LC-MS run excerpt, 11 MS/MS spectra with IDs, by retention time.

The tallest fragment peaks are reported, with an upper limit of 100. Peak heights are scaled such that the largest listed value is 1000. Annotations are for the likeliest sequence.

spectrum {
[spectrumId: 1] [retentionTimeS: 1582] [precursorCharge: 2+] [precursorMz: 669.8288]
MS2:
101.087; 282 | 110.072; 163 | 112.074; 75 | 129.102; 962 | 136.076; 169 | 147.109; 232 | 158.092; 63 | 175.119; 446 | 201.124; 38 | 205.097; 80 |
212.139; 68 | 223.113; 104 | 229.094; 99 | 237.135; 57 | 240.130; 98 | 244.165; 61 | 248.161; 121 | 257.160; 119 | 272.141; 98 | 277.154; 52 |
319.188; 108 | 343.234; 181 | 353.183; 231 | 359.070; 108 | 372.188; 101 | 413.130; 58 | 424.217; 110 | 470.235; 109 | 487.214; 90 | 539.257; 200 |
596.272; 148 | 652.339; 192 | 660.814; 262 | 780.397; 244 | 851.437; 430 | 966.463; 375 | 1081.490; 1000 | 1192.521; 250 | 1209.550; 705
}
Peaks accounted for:
  175.119 y1+ +R
  539.257 y4+ +SYN
  780.397 y6+ +IQ
  851.437 y7+ +A
  966.463 y8+ +D
  1081.490 y9+ +D
  1209.550 y10+ +Q
  257.160 b2+ +KQ
  372.188 b3+ +D
  487.214 b4+ +D
  158.092 y1-NH3+
  1192.521 y10-NH3+
  596.272 y10-H2O++
  660.814 precursor-NH3++
  136.076 Imm-Y
Plausible peptides:
- KQDDAIQSYNR selected as M+1	secure
Modified residues: none | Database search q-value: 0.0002 | Residues whose order the peaks leave open: I6-Q7, S8-N10

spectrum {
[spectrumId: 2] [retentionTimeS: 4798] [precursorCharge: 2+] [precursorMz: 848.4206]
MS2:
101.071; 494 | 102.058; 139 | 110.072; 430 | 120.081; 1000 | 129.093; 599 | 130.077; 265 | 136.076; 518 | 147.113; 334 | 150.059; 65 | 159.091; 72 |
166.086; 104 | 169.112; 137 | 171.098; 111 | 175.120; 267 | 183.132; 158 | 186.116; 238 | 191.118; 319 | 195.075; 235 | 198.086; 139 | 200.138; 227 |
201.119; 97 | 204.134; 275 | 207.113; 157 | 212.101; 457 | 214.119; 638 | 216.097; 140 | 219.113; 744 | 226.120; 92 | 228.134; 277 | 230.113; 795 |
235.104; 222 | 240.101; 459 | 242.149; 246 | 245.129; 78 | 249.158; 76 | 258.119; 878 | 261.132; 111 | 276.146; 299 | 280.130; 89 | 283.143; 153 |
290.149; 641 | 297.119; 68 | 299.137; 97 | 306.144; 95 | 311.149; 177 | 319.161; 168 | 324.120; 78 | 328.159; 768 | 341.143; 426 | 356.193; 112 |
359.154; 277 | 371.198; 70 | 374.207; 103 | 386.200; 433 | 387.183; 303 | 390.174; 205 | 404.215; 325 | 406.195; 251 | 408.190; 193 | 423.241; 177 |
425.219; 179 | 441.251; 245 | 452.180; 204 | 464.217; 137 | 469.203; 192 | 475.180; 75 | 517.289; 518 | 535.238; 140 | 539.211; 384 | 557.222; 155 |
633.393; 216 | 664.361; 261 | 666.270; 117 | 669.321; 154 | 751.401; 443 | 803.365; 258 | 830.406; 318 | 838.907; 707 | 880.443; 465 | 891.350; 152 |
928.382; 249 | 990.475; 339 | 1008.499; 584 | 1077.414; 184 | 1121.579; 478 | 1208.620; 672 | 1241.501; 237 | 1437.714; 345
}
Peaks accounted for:
  147.113 y1+ +K
  404.215 y3+ +QE
  517.289 y4+ +L
  664.361 y5+ +F
  751.401 y6+ +S
  880.443 y7+ +E
  1008.499 y8+ +Q
  1121.579 y9+ +L
  1208.620 y10+ +S
  1437.714 y12+ +TQ
  359.154 b3+ +QET
  386.200 y3-H2O+
  387.183 y3-NH3+
  990.475 y8-H2O+
  240.101 b2-H2O+
  341.143 b3-H2O+
  469.203 b4-H2O+
  557.222 b5-NH3+
  669.321 b6-H2O+
  101.071 a1+
  230.113 a2+
  838.907 precursor-H2O++
  120.081 Imm-F
Plausible peptides:
- QETQSLQESFLQEK selected as M+1	secure
Modified residues: none | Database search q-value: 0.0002 | Residues whose order the peaks leave open: Q1-E2, Q12-E13

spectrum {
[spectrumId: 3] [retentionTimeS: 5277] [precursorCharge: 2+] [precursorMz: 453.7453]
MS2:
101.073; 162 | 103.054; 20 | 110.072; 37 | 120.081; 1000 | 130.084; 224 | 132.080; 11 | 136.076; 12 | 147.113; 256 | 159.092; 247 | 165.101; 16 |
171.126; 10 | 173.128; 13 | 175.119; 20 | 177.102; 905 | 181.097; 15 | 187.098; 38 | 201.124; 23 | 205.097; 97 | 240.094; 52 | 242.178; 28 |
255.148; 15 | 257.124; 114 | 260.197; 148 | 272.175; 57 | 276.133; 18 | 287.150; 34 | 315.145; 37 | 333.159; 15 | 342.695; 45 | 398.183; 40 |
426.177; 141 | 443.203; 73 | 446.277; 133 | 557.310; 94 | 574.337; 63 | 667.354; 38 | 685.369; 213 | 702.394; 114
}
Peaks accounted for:
  147.113 y1+ +K
  260.197 y2+ +L
  446.277 y3+ +W
  574.337 y4+ +Q
  702.394 y5+ +Q
  205.097 b2+ +GF
  333.159 b3+ +Q
  130.084 y1-NH3+
  557.310 y4-NH3+
  685.369 y5-NH3+
  315.145 b3-H2O+
  443.203 b4-H2O+
  177.102 a2+
  257.124 internal-QQ
  276.133 internal-FQ
  120.081 Imm-F
  159.092 Imm-W
Plausible peptides:
- GFQQWLK	secure
Modified residues: none | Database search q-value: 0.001 | Residues whose order the peaks leave open: G1-F2

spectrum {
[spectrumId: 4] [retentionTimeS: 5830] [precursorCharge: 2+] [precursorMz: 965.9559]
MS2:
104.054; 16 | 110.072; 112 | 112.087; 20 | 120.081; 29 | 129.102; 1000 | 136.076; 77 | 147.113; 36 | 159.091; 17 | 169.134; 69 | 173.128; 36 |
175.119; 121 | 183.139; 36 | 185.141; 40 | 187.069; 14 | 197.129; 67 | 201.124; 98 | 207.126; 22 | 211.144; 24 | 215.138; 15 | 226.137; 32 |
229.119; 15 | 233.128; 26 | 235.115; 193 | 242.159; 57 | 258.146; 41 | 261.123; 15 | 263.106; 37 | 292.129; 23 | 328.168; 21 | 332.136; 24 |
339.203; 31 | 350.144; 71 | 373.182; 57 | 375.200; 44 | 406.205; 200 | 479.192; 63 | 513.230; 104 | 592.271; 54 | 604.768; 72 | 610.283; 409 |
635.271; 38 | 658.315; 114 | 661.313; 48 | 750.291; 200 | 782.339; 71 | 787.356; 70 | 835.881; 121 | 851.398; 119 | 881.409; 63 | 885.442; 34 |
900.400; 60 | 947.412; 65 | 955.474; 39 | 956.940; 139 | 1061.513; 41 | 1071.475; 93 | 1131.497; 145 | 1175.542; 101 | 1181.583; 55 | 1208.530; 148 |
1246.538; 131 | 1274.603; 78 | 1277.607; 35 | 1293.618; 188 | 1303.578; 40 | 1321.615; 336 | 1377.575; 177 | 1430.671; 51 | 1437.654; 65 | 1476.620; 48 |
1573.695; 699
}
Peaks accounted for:
  175.119 y1+ +R
  406.205 y4+ +GSS
  635.271 y6+ +ND
  782.339 y7+ +F
  881.409 y8+ +V
  1131.497 y10+ +SY
  1246.538 y11+ +D
  1377.575 y12+ +M
  1476.620 y13+ +V
  1573.695 y14+ +P
  787.356 y14++
  851.398 y15++ +K
  229.119 b2+ +DL
  339.203 b3-H2O+
  1277.607 b11-H2O+
  201.124 a2+
  956.940 precursor-NH3++
  328.168 internal-PVM
  104.054 Imm-M
  112.087 Imm-R-NH3
  120.081 Imm-F
  136.076 Imm-Y
Plausible peptides:
- DLKPVMDSYVFNDGSSR selected as M+1	secure
Modified residues: none | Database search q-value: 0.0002 | Residues whose order the peaks leave open: D1-L2, S8-Y9, N12-D13, G14-S16

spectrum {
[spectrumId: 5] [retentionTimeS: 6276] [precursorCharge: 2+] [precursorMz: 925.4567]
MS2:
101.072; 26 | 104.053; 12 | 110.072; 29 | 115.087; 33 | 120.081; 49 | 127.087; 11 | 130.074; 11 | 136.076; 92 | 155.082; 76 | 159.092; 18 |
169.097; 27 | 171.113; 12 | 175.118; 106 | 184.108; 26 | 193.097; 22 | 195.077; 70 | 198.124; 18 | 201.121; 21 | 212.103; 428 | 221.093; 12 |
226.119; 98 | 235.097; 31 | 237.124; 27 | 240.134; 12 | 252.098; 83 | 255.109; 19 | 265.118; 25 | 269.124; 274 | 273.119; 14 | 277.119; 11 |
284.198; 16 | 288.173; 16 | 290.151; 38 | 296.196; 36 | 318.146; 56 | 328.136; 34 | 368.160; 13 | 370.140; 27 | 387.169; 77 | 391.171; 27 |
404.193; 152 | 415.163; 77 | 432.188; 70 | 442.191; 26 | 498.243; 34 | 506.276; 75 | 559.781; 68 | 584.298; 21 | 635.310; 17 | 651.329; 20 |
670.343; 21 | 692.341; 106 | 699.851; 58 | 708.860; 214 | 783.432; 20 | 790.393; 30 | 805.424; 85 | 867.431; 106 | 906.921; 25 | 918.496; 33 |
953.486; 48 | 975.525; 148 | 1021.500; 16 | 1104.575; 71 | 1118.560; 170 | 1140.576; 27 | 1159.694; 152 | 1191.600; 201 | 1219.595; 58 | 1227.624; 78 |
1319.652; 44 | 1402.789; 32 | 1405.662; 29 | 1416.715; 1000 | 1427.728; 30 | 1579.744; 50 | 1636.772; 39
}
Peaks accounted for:
  175.118 y1+ +R
  506.276 y4+ +SMI
  635.310 y5+ +E
  692.341 y6+ +G
  805.424 y7+ +L
  918.496 y8+ +L
  975.525 y9+ +G
  1104.575 y10+ +E
  1191.600 y11+ +S
  1319.652 y12+ +Q
  1416.715 y13+ +P
  708.860 y13++
  790.393 y14++ +Y
  867.431 y16++ +PG
  212.103 b2+ +NP
  269.124 b3+ +G
  432.188 b4+ +Y
  651.329 y12-H2O++
  699.851 y13-H2O++
  195.077 b2-NH3+
  252.098 b3-NH3+
  415.163 b4-NH3+
  184.108 a2+
  404.193 a4+
  127.087 internal-PG-CO
  155.082 internal-PG
  171.113 internal-GL
  193.097 internal-GY-CO
  198.124 internal-PQ-CO
  221.093 internal-GY
  226.119 internal-PQ
  284.198 internal-GLL
  318.146 internal-PGY
  442.191 internal-PQSE
  101.072 Imm-Q
  104.053 Imm-M
  136.076 Imm-Y
Plausible peptides:
- NPGYPQSEGLLGESMIR selected as M+2	secure
Modified residues: none | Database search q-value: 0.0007 | Residues whose order the peaks leave open: S14-I16

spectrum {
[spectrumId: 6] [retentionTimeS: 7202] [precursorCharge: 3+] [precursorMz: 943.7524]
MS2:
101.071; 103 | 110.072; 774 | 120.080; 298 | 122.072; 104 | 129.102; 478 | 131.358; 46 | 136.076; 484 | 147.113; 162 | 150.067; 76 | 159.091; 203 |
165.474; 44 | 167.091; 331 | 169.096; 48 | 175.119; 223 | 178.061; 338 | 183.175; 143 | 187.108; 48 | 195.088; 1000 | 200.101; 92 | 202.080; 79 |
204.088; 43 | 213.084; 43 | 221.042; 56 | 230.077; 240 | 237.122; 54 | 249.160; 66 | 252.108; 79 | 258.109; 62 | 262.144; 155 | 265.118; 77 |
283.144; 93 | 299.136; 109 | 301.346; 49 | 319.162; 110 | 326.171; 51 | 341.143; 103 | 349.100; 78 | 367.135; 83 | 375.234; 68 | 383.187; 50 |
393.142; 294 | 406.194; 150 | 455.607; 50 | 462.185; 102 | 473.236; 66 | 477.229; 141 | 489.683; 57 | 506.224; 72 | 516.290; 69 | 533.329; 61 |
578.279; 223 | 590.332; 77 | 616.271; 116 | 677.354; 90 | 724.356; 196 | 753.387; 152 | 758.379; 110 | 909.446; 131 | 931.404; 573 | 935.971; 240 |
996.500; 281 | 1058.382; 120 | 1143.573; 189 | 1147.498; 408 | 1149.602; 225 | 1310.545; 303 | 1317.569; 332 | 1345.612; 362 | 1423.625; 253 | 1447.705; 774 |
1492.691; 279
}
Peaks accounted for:
  147.113 y1+ +K
  262.144 y2+ +D
  319.162 y3+ +G
  406.194 y4+ +S
  477.229 y5+ +A
  578.279 y6+ +T
  677.354 y7+ +V
  1447.705 y14+
  724.356 y14++
  1317.569 y24++
  195.088 b2+ +GH
  252.108 b3+ +G
  367.135 b4+ +D
  129.102 y1-H2O+
  167.091 a2+
  169.096 internal-SV-H2O
  187.108 internal-SV
  202.080 internal-SN
  299.136 internal-PSN
  326.171 internal-PDL
  473.236 internal-PDLF
  101.071 Imm-Q
  110.072 Imm-H
  120.080 Imm-F
  159.091 Imm-W
Plausible peptides:
- GHGDSVDQLC(+45.99)WHPSNPDLFVTASGDK selected as M+1	probable
Modified residues: methylthio (MMTS) blocking on C10 | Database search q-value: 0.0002 | Residues whose order the peaks leave open: G1-H2, S5-H12, P13-F19

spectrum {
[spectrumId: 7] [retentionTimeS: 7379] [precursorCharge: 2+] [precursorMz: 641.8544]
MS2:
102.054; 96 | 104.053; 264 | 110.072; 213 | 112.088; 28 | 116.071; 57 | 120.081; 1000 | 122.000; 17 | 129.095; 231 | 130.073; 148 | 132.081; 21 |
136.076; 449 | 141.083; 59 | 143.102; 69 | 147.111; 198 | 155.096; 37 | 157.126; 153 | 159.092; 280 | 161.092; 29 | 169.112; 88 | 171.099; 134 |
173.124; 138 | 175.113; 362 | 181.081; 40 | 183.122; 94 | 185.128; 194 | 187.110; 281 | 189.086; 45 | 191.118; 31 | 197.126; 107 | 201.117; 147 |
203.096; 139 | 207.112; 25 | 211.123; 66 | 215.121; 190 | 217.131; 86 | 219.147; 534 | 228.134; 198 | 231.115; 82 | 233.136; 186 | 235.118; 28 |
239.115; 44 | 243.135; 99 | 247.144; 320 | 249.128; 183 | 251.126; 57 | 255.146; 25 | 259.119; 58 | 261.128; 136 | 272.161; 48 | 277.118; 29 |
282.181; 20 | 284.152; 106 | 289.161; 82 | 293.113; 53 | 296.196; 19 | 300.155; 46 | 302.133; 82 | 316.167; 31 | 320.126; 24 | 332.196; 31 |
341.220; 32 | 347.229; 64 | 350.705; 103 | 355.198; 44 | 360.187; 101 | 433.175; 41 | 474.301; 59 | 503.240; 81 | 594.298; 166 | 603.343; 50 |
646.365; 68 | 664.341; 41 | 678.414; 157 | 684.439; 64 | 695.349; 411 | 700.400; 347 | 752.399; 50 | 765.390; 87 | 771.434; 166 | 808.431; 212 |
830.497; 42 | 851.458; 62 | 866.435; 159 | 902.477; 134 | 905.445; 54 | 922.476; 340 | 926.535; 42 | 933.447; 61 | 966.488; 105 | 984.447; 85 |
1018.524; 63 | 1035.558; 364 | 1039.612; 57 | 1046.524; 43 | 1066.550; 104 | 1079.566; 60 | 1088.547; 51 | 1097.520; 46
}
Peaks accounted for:
  594.298 y5+
  695.349 y6+ +T
  808.431 y7+ +L
  922.476 y8+ +N
  1035.558 y9+ +L
  247.144 b2+ +FV
  905.445 y8-NH3+
  219.147 a2+
  341.220 internal-LNL
  112.088 Imm-R-NH3
  120.081 Imm-F
Plausible peptides:
- FVLNLTSFNAR selected as M+1	secure
Modified residues: none | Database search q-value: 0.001 | Residues whose order the peaks leave open: F1-V2, S7-R11

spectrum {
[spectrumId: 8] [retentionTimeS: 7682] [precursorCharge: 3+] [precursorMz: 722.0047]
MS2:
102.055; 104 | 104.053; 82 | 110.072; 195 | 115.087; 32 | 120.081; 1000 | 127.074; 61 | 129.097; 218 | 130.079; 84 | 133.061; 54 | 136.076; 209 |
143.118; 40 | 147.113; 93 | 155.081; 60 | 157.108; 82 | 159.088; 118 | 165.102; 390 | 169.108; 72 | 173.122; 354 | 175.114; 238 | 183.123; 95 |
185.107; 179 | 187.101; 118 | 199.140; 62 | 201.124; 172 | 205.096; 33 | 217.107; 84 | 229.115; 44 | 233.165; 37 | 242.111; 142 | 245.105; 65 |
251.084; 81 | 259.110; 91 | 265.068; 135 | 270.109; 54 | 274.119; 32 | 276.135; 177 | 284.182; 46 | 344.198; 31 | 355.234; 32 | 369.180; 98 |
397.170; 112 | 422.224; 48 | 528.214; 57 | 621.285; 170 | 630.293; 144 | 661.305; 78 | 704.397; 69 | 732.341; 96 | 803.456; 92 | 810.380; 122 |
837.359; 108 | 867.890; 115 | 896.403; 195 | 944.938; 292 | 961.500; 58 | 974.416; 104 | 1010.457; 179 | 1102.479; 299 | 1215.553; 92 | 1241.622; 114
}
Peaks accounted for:
  621.285 y5+
  837.359 y7+ +TD
  974.416 y8+ +H
  1102.479 y10+ +GA
  1215.553 y11+ +L
  810.380 y15++
  867.890 y16++ +N(+0.98)
  896.403 y17++ +G
  944.938 y18++ +P
  630.293 y18+++
  276.135 b2+ +FQ
  157.108 y1-H2O+
  259.110 b2-NH3+
  528.214 b5-NH3+
  270.109 internal-PGN(+0.98)
  355.234 internal-LLGA
  110.072 Imm-H
  120.081 Imm-F
Plausible peptides:
- FQPGN(+0.98)GFSLLGAHTDSPC(+45.99)LR	probable
Modified residues: deamidation on N5 and methylthio (MMTS) blocking on C18 | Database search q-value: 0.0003 | Residues whose order the peaks leave open: F1-Q2, G6-L9, G11-A12, T14-D15, S16-R20

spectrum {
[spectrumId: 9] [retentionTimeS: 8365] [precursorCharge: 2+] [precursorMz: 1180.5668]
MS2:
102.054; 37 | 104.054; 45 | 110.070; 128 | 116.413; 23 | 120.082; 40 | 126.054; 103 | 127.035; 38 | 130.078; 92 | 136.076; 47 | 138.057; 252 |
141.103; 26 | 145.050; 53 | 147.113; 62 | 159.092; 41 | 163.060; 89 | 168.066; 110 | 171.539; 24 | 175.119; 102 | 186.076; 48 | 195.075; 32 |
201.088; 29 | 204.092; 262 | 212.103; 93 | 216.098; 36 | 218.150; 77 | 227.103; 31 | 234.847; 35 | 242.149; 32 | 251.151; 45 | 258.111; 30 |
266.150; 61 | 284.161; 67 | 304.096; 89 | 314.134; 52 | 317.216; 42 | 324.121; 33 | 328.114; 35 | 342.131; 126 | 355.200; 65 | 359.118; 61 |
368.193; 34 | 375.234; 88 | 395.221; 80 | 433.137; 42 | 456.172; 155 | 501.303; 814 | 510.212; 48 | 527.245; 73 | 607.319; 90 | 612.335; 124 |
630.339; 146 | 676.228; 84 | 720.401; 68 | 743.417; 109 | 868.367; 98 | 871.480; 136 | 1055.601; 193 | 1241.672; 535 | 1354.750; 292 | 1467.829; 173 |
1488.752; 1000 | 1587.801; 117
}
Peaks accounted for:
  147.113 y1+ +K
  218.150 y2+ +A
  317.216 y3+ +V
  501.303 y5+ +PS
  630.339 y6+ +E
  743.417 y7+ +L
  871.480 y8+ +Q
  1055.601 y10+ +AL
  1241.672 y12+ +GE
  1354.750 y13+ +L
  1467.829 y14+ +L
  304.096 b3+ +MGD
  433.137 b4+ +E
  676.228 b7+ +GGE
  612.335 y6-H2O+
  201.088 internal-EA
  227.103 internal-EP
  242.149 internal-LQ
  266.150 internal-PSV-H2O
  284.161 internal-PSV
  314.134 internal-EPS
  359.118 internal-GDEG
  102.054 Imm-E
  104.054 Imm-M
Plausible peptides:
- MGDEGGESELLGEALQLEPSVAK selected as M+1	secure
Modified residues: none | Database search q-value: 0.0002 | Residues whose order the peaks leave open: M1-D3, G5-E7, S8-E9, G12-E13, A14-L15, P19-S20

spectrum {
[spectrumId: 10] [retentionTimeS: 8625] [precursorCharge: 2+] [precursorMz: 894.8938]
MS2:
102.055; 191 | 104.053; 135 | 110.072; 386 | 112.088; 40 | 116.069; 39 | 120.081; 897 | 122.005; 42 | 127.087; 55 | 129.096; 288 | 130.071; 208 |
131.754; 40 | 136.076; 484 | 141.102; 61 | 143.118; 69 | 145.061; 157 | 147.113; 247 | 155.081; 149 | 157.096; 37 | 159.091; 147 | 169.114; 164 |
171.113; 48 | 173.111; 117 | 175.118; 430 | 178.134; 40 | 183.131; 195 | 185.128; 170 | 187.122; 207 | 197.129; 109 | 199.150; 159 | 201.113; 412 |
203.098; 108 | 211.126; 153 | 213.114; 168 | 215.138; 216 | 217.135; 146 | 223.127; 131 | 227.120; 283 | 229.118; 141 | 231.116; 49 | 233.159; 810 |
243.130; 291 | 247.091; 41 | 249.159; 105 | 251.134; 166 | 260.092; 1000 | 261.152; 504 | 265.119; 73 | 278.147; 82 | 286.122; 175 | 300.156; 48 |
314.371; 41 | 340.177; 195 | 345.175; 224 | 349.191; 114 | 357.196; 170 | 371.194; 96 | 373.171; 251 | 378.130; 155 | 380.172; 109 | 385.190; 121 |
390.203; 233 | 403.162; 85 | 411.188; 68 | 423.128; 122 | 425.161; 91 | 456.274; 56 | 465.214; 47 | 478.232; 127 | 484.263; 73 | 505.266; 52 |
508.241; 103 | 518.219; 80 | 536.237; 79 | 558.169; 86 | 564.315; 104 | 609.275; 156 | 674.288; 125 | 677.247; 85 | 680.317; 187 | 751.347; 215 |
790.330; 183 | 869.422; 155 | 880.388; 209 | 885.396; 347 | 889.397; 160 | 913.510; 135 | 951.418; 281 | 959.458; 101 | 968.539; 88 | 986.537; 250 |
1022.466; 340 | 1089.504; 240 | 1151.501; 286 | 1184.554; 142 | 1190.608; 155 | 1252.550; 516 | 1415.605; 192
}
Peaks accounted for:
  147.113 y1+ +K
  349.191 y3+ +AM
  478.232 y4+ +E
  609.275 y5+ +M
  680.317 y6+ +A
  751.347 y7+ +A
  880.388 y8+ +E
  951.418 y9+ +A
  1022.466 y10+ +A
  1151.501 y11+ +E
  1252.550 y12+ +T
  1415.605 y13+ +Y
  145.061 b2+ +SG
  260.092 b3+ +D
  373.171 b4+ +L
  536.237 b5+ +Y
  518.219 b5-H2O+
  345.175 a4+
  508.241 a5+
  885.396 precursor-H2O++
  403.162 internal-EAAM
  102.055 Imm-E
  104.053 Imm-M
  136.076 Imm-Y
Plausible peptides:
- SGDLYTEAAEAAMEAMK selected as M+1	secure
Modified residues: none | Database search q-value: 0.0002 | Residues whose order the peaks leave open: S1-G2, A15-M16

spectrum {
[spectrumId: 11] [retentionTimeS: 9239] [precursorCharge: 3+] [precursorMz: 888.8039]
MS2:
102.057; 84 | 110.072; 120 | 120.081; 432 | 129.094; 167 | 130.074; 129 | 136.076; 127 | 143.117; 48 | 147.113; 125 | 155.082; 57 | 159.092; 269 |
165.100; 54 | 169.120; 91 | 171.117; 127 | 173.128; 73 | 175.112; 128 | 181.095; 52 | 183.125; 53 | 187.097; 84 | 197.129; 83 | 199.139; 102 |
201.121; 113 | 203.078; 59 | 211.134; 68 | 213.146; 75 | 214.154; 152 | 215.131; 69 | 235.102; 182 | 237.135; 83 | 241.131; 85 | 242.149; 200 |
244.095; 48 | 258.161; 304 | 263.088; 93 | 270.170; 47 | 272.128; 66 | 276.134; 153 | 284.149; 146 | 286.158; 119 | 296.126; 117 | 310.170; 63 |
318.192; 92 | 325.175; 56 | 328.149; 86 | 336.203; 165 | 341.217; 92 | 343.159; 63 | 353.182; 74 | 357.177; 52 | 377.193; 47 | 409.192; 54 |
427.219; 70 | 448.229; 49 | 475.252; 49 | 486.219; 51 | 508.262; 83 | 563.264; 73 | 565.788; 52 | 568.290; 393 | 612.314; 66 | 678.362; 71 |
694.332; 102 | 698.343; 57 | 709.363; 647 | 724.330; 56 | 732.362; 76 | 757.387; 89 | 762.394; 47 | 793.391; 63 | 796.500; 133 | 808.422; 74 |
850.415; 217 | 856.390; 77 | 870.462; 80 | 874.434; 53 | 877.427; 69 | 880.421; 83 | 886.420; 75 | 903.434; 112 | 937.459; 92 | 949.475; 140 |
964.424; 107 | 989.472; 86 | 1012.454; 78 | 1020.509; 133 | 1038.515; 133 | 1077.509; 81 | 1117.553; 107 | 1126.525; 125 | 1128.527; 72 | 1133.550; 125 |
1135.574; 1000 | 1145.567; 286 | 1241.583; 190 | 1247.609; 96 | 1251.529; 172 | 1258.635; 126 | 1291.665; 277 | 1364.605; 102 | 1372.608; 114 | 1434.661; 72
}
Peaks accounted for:
  147.113 y1+ +K
  475.252 y5+
  612.314 y6+ +H
  709.363 y7+ +P
  808.422 y8+ +V
  937.459 y9+ +E
  1038.515 y10+ +T
  1135.574 y11+ +P
  568.290 y11++
  1291.665 y13+ +GV
  286.158 b2+ +WV
  903.434 b7+
  1145.567 b9+ +LE
  1258.635 b10+ +L
  1020.509 y10-H2O+
  1117.553 y11-H2O+
  886.420 b7-NH3+
  1128.527 b9-NH3+
  258.161 a2+
  197.129 internal-VP
  244.095 internal-NE
  276.134 internal-FQ
  328.149 internal-PTE
  343.159 internal-VNE
  357.177 internal-NEL
  377.193 internal-PHAA
  427.219 internal-VPTE
  448.229 internal-PHAAA
  486.219 internal-NELE
  110.072 Imm-H
  120.081 Imm-F
  159.092 Imm-W
Plausible peptides:
- WVFQVNELELIGVPTEVPHAAADK selected as M+2	secure
Modified residues: none | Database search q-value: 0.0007 | Residues whose order the peaks leave open: W1-V2, F3-E7, L8-E9, G12-V13, A20-D23

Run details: In terms of species, the sample is from Gallus gallus. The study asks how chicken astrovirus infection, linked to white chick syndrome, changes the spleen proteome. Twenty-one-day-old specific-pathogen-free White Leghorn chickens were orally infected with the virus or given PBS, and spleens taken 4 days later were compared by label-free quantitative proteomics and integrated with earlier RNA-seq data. Conditions of this sample: strain: specific-pathogen-free White Leghorn; material: spleen; time: 4 days post-infection. The proteins underwent trypsin digestion. Spectra from Q Exactive.